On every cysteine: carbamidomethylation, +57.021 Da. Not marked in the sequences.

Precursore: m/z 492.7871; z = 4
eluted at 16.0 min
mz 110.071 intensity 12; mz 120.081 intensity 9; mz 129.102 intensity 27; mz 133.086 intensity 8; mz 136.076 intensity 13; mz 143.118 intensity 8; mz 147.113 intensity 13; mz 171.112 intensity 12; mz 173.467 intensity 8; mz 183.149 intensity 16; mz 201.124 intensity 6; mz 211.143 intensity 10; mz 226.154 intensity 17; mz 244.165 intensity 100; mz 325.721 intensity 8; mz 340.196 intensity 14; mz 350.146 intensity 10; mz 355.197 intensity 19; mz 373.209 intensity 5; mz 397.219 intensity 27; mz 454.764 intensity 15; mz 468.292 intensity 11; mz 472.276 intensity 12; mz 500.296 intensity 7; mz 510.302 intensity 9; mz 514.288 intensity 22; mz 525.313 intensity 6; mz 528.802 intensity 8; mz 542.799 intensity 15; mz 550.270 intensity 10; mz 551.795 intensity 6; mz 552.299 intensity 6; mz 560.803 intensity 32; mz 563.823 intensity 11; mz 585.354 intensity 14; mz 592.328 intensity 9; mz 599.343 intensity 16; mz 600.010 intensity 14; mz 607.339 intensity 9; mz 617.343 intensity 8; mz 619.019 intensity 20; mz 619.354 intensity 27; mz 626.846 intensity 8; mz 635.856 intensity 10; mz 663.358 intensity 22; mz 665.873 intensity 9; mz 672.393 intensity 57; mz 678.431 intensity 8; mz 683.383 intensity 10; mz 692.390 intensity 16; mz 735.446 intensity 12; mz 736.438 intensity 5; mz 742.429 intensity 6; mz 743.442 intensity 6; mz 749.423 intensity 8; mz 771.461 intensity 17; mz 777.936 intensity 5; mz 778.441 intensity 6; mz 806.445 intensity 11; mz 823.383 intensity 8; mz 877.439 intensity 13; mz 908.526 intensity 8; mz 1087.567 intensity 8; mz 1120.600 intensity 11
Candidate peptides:
#1 IGPK[+114.0429]KPLPDHVSIVEPK	favoured, 70%
#2 IGPKK[+114.0429]PLPDHVSIVEPK	outside chance, 25%
Positional isomers that this scan does not fully resolve.
Protein's organism: Mus musculus; Precursor neutral mass: 1967.119 Da
Matched peaks (top candidate):
110.071 immonium H
129.102 y1-H2O
143.118 a2
147.113 y1
171.112 b2
183.149 PL-CO internal
201.124 SI internal
211.143 PL internal
226.154 y2-H2O
244.165 y2
340.196 PK[+114.0429] internal
350.146 PDH internal
355.197 y3-H2O
373.209 y3
397.219 GPK[+114.0429] internal
454.764 y8++
468.292 PK[+114.0429]K internal
472.276 y4
510.302 b4
525.313 GPK[+114.0429]K internal
551.795 y10-H2O++
552.299 y10-H2O++ isotope
560.803 y10++
585.354 y5
599.343 b10++
600.010 y15+++
617.343 y11++
619.019 y16+++
619.354 y16+++ isotope
665.873 y12++
672.393 y6
678.431 PK[+114.0429]KPL internal
683.383 b12-H2O++
692.390 b12++
735.446 b6
771.461 y7
908.526 y8
1120.600 y10

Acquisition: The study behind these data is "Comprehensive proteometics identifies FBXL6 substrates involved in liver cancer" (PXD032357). Species: Mus musculus. Sample conditions: material: liver tissue; health: normal tissue. Proteolysis was carried out with trypsin. Acquisition details: instrument Orbitrap Fusion, fragmentation HCD.